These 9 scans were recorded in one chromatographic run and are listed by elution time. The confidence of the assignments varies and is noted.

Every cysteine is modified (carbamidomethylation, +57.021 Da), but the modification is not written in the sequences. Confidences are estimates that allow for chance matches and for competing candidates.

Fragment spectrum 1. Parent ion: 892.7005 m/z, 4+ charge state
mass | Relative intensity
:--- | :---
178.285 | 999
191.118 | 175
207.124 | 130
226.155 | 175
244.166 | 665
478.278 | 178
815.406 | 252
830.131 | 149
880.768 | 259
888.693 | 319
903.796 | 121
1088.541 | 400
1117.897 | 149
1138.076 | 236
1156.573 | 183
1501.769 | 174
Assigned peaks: y2 at 244.166, y3 2+ at 191.118, y4 at 478.278, y7 at 815.406, y11 at 1156.573, b13 at 1501.769, b18 2+ at 1088.541, b19 2+ at 1138.076, b23 3+ at 880.768, y2-H2O at 226.155
Potential peptides: {"AFLEGRLTQEQLDNFRQEVHGNGLSSYPHPK": "90%"}
Modified residues: none
Backbone bonds with an ion: 9 of 30

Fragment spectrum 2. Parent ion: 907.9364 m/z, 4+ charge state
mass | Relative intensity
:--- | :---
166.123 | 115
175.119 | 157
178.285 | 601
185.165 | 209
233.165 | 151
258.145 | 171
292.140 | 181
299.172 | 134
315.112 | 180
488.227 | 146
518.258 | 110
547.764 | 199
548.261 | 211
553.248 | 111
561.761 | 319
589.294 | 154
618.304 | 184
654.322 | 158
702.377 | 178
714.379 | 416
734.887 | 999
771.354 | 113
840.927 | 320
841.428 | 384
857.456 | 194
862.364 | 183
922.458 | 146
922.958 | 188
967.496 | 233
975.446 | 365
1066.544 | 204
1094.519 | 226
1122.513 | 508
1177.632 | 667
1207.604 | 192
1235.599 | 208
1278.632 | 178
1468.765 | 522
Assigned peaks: y4 at 518.258, y5 at 589.294, y6 at 702.377, y8 at 967.496, y10 at 1177.632, y13 at 1468.765, y13 2+ at 734.887, y15 2+ at 840.927, y16 2+ at 922.458, b4 at 548.261, b7 at 862.364, b8 at 975.446, b8 2+ at 488.227, b9 at 1122.513, b9 2+ at 561.761, b10 at 1235.599, b10 2+ at 618.304, y2-NH3 at 258.145, b9-NH3 2+ at 553.248, a9 at 1094.519, a10 at 1207.604, PGH internal at 292.140, PGC internal at 315.112, y15 2+ iso1 at 841.428, y16 2+ iso1 at 922.958
Potential peptides: {"NNRYPGCLFIAACTFYPDPGHPIHQLADQQK": "90%"}
Modified residues: only the fixed ones
Backbone bonds with an ion: 13 of 30

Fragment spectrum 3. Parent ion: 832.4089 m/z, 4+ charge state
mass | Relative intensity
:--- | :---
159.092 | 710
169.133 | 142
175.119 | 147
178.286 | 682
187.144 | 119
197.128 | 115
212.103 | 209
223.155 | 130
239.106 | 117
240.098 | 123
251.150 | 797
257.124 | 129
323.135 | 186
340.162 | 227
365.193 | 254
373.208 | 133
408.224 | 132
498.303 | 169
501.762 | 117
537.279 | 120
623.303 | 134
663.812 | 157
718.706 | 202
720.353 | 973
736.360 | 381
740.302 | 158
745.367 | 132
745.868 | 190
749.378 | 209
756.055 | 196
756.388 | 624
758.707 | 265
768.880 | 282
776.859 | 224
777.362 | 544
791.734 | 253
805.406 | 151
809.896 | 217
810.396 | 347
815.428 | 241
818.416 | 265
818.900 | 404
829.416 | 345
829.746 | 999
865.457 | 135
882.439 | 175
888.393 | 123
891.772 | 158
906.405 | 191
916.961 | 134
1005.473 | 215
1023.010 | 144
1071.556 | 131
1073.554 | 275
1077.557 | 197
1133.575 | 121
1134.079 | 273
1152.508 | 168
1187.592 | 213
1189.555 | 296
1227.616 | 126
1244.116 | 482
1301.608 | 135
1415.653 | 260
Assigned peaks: y7 at 777.362, y8 at 906.405, y9 at 1005.473, y10 at 1152.508, b4 at 498.303, b7 at 865.457, b8 2+ at 501.762, b9 at 1073.554, b9 2+ at 537.279, b13 2+ at 745.367, b14 2+ at 818.900, b16 2+ at 916.961, y8-H2O at 888.393, b13-H2O 2+ at 736.360, b14-H2O 2+ at 809.896, b19-NH3 2+ at 1023.010, b13 2+ iso1 at 745.868, b14-H2O 2+ iso1 at 810.396
Potential peptides: {"RLIDYGFHAPTMSFPVAGTLM[Oxidation]VEPTESESK": "90%"}
Modified residues: oxidation on M21
Backbone bonds with an ion: 11 of 29

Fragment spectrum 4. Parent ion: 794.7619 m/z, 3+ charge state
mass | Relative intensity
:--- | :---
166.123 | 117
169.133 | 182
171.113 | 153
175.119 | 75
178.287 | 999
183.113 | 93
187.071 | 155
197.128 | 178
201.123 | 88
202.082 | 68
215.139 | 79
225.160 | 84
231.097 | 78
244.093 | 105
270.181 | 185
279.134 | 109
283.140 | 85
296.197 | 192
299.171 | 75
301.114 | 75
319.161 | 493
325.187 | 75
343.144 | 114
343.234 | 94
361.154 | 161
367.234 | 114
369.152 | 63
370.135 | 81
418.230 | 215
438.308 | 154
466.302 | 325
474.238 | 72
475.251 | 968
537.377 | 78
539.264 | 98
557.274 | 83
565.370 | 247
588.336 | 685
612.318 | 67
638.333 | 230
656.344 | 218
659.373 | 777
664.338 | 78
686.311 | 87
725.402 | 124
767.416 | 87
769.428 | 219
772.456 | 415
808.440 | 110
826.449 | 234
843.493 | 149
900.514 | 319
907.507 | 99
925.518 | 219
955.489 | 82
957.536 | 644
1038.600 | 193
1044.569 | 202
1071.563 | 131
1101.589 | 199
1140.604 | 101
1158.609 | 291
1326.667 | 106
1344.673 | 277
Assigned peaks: y3 at 319.161, y4 at 418.230, y5 at 475.251, y6 at 588.336, y7 at 659.373, y8 at 772.456, y9 at 843.493, y10 at 900.514, y11 at 957.536, y12 at 1044.569, y13 at 1101.589, y14 at 1158.609, y16 at 1344.673, b2 at 171.113, b3 at 270.181, b4 at 367.234, b5 at 466.302, b6 at 565.370, b7 at 725.402, b8 at 826.449, b9 at 925.518, b10 at 1038.600, y14-H2O at 1140.604, y16-H2O at 1326.667, b8-H2O at 808.440, b9-H2O at 907.507, a5 at 438.308, a6 at 537.377, VP-CO internal at 169.133, TV-H2O internal at 183.113, GE internal at 187.071, VP internal at 197.128, TV internal at 201.123, GGS internal at 202.082, GEG internal at 244.093, VPV internal at 296.197, GGAL internal at 299.171, GEGG internal at 301.114, VCT-H2O internal at 343.144, VCT internal at 361.154, CTVI internal at 474.238, PVVCT internal at 557.274, PVVCTV internal at 656.344
Potential peptides: {"LGVPVVCTVIGEGGSGGALAIGVGDK": "99%"}
Modified residues: only the fixed ones
Backbone bonds with an ion: 21 of 25

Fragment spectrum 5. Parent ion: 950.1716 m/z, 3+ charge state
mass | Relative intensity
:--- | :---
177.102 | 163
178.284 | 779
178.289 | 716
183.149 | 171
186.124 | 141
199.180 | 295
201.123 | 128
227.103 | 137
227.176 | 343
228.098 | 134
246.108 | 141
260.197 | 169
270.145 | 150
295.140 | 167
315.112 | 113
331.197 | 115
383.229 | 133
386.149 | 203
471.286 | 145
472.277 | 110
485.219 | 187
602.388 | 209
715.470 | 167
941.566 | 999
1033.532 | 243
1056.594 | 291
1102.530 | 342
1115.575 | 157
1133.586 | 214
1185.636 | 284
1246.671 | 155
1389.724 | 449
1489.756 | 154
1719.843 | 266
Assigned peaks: y2 at 260.197, y6 at 602.388, y7 at 715.470, y9 at 941.566, y9 2+ at 471.286, y10 at 1056.594, y11 at 1185.636, y13 at 1389.724, b3 at 246.108, b5 at 472.277, b11 at 1133.586, b12 at 1246.671, b3-H2O at 228.098, b11-H2O at 1115.575, LL-CO internal at 199.180, PE internal at 227.103, LL internal at 227.176
Potential peptides: {"TSGLLGEQYLALNVGFEDPELGTAILK": "90%"}
Modified residues: none
Backbone bonds with an ion: 11 of 26

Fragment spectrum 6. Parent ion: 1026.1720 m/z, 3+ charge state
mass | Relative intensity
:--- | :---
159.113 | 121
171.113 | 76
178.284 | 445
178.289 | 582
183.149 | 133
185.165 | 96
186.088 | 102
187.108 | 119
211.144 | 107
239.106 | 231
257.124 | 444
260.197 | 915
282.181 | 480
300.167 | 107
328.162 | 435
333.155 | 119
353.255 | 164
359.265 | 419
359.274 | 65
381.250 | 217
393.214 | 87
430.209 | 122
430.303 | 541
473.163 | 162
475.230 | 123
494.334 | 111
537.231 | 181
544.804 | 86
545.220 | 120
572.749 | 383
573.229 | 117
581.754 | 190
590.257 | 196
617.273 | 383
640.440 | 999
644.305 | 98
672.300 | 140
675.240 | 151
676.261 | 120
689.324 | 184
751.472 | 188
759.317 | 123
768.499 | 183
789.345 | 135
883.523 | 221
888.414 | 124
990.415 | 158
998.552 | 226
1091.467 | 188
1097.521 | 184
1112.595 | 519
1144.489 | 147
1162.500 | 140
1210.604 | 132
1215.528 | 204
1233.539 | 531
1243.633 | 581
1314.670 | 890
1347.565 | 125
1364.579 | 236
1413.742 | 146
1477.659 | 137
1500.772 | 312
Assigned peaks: y2 at 260.197, y3 at 359.265, y4 at 430.303, y6 at 640.440, y7 at 768.499, y8 at 883.523, y9 at 998.552, y10 at 1112.595, y11 at 1243.633, y12 at 1314.670, y13 at 1413.742, y14 at 1500.772, b3 at 257.124, b4 at 328.162, b5 at 475.230, b6 at 590.257, b7 at 689.324, b10 at 990.415, b11 at 1091.467, b12 at 1162.500, b13 at 1233.539, b14 at 1364.579, b15 at 1477.659, y7-NH3 at 751.472, b6-NH3 at 573.229, b7-NH3 at 672.300, b12-H2O at 1144.489, b13-H2O at 1215.528, a4 at 300.167, VS-CO internal at 159.113, VA internal at 171.113, PI-CO internal at 183.149, AN internal at 186.088, VS internal at 187.108, PI internal at 211.144, PIA internal at 282.181, NAF internal at 333.155, PIAV internal at 381.250, NDDQ internal at 473.163, PIAVL internal at 494.334
Potential peptides: {"AANAFDVDGETAAMLVSVAMNDDQPIAVLK": "99%"}
Modified residues: none
Backbone bonds with an ion: 23 of 29

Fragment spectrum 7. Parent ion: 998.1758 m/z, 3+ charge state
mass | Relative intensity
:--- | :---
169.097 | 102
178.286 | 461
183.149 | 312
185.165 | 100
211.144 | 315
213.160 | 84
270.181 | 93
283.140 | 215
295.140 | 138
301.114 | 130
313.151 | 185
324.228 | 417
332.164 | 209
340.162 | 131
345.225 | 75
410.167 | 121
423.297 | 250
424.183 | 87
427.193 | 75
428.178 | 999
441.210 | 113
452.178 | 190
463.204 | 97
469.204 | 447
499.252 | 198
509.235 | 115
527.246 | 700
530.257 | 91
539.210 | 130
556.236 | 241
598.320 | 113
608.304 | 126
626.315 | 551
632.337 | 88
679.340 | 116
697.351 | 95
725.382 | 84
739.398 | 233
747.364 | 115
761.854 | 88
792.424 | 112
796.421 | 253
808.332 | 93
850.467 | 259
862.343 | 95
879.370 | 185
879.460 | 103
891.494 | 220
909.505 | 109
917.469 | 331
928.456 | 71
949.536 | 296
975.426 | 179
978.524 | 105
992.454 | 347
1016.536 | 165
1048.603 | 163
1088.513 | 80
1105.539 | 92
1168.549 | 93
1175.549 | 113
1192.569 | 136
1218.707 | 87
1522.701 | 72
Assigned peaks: y3 at 345.225, y6 at 632.337, y7 at 747.364, y9 at 917.469, y10 at 1016.536
Potential peptides: {"IDLPAADPERVAEEIEDIVGIDATDAVR": "60%"}

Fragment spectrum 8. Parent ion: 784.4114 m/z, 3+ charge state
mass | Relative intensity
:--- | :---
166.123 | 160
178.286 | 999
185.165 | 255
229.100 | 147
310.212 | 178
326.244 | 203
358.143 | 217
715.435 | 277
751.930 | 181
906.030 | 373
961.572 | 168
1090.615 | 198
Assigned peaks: y6 at 715.435, y8 at 961.572, y9 at 1090.615, b3 at 326.244, a2 at 185.165, PME internal at 358.143
Potential peptides: {"VILVNDDYTPMEFVIDVLQK": "60%"}

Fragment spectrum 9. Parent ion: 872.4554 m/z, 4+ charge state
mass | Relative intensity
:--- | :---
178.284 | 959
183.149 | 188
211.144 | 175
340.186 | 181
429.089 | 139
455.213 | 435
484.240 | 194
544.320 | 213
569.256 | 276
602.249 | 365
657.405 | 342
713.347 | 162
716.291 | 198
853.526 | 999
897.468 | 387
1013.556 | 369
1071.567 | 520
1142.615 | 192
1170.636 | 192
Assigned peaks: y5 at 544.320, y6 at 657.405, y8 at 853.526, y9 at 1013.556, b7 at 713.347, b9 at 897.468, PSDLA internal at 484.240
Potential peptides: {"DGKLPSDLAIATFGDNELLDFLQCPVLAVAQR": "60%"}

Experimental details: Source species: Escherichia coli. Anti-FLAG pulldown with TEV elution; sulfo-SDA crosslinking (50-1000 µM) with UV stimulation at 365 nm; LysC/trypsin digestion; Superdex peptide SEC fractionation; nanoLC on 50 cm EASY-Spray C18; Orbitrap Fusion Lumos DDA with HCD; xiSEARCH. Recorded for this sample: run type: fraction series; strain: K12; material: affinity pull-down eluate from cell lysate; genotype: SPA-tagged nusG; treatment: anti-FLAG pull-down, bait NusG; extract: sulfo-SDA crosslinked tryptic peptides, peptide size exclusion fraction; fraction: SEC fraction 06. enzyme=trypsin. The instrument in this experiment was Orbitrap Fusion Lumos.